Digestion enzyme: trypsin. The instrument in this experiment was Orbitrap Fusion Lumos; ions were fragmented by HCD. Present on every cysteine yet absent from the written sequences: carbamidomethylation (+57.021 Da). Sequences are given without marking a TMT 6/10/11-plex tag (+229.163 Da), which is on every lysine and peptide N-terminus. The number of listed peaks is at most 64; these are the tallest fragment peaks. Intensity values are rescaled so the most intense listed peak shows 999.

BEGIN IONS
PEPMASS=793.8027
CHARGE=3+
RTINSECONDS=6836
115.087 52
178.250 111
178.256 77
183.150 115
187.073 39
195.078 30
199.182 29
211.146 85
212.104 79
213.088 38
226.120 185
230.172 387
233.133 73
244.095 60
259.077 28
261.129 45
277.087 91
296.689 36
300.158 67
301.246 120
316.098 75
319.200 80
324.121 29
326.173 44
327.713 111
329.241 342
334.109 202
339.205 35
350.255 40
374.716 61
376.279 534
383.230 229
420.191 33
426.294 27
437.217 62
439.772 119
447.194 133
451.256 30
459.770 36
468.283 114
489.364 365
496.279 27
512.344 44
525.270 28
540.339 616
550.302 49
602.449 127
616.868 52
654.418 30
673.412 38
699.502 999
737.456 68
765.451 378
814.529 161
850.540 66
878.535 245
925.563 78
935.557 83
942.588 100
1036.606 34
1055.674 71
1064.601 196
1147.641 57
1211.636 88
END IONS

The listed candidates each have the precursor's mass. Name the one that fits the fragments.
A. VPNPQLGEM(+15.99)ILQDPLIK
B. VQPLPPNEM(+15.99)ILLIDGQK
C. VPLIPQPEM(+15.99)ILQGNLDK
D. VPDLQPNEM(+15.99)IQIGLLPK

Answer: A
b and y ions that find a matching peak: 16 for A, 2 for B, 3 for C and 5 for D.

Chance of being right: 0.99
Peak labels: PL-28 internal (183.150) | GE internal (187.073) | PL internal (211.146) | PN internal (212.104) | DP internal (213.088) | PQ internal (226.120) | intact tag (230.172) | M(+15.99)I-28 internal (233.133) | QD internal (244.095) | EM(+15.99)-18 internal (259.077) | M(+15.99)I internal (261.129) | EM(+15.99) internal (277.087) | LGE internal (300.158) | a1 (301.246) | GEM(+15.99)-18 internal (316.098) | DPL internal (326.173) | b1 (329.241) | GEM(+15.99) internal (334.109) | PQL internal (339.205) | y4(2+) (350.255) | y1 (376.279) | b2 (426.294) | PNPQ internal (437.217) | LGEM(+15.99) internal (447.194) | y2 (489.364) | a3 (512.344) | PQLGE internal (525.270) | b3 (540.339) | PNPQL internal (550.302) | y3 (602.449) | y4 (699.502) | a5 (737.456) | b5 (765.451) | y5 (814.529) | a6 (850.540) | b6 (878.535) | y6-17 (925.563) | b7 (935.557) | y6 (942.588) | a8 (1036.606) | y7 (1055.674) | b8 (1064.601) | b9-64 (1147.641) | b9 (1211.636)